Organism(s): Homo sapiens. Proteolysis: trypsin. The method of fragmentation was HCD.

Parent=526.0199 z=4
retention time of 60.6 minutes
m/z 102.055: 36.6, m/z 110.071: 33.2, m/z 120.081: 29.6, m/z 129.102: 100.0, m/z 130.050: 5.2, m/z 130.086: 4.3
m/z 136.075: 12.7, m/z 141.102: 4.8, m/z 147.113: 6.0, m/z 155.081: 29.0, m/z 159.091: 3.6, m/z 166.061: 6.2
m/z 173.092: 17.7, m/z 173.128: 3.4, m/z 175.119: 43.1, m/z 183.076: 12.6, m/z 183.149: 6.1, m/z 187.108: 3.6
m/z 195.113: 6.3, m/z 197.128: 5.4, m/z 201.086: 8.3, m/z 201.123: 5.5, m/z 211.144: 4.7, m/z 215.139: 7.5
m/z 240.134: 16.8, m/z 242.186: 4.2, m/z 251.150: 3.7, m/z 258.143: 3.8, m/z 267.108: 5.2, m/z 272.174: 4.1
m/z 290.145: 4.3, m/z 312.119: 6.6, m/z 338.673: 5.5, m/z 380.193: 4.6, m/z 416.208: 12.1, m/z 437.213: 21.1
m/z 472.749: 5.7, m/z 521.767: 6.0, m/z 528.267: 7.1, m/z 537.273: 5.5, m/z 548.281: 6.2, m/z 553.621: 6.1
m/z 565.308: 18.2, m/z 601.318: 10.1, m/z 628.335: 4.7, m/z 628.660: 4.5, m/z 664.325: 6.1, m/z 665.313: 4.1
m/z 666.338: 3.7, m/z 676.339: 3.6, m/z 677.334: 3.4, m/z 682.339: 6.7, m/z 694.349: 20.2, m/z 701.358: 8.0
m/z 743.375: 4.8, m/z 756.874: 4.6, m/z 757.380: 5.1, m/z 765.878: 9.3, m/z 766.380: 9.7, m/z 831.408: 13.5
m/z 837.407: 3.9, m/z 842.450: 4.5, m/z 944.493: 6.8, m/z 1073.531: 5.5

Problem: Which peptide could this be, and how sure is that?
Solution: {"EAELKEAEKELHEKFDR": "99%"}

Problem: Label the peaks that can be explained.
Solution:
y1: 175.119
y2: 290.145
y3: 437.213
y4: 565.308
y5: 694.349
y6: 831.408
y6++: 416.208
y7: 944.493
y7++: 472.749
y8: 1073.531
y8++: 537.273
y9++: 601.318
y11++: 701.358
y12++: 765.878
y13+++: 553.621
b2: 201.086
y4-NH3: 548.281
y5-H2O: 676.339
y5-H2O++: 338.673
y8-H2O++: 528.267
y12-H2O++: 756.874
b2-H2O: 183.076
b3-H2O: 312.119
b6-H2O: 682.339
a1: 102.055
a2: 173.092
precursor-NH3++++: 521.767
internal KE-H2O: 240.134
internal LK: 242.186
internal LH: 251.150
internal KE: 258.143
internal HE: 267.108
internal ELH: 380.193
Imm-H: 110.071
Imm-F: 120.081
y12-H2O++ iso1: 757.380
y12++ iso1: 766.380